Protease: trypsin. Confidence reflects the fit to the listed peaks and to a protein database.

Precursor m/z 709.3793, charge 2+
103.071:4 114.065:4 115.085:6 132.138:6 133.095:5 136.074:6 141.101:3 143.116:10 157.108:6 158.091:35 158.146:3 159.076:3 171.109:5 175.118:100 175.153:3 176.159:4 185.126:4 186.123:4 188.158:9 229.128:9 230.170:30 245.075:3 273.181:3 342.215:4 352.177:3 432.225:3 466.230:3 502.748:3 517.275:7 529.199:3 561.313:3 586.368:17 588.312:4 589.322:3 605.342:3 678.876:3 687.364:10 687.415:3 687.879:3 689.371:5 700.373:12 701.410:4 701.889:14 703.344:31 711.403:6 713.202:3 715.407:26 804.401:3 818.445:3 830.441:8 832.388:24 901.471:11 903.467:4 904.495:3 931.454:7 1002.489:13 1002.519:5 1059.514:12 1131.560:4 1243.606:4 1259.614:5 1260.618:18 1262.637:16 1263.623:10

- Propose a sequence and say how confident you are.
  [TMT6plex]-GETADEVAGLAR
Probability: 0.99

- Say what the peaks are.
  175.118 y1 | 586.368 y6 | 715.407 y7 | 830.441 y8 | 901.471 y9 | 1002.519 y10 | 1131.560 y11 | 517.275 b3 | 588.312 b4 | 703.344 b5 | 832.388 b6 | 931.454 b7 | 1002.489 b8 | 1059.514 b9 | 157.108 y1-18 | 158.091 y1-17 | 229.128 y2-17 | 342.215 y3-17 | 700.373 prec-18^2+ | 245.075 int(DE) | 230.170 whole tag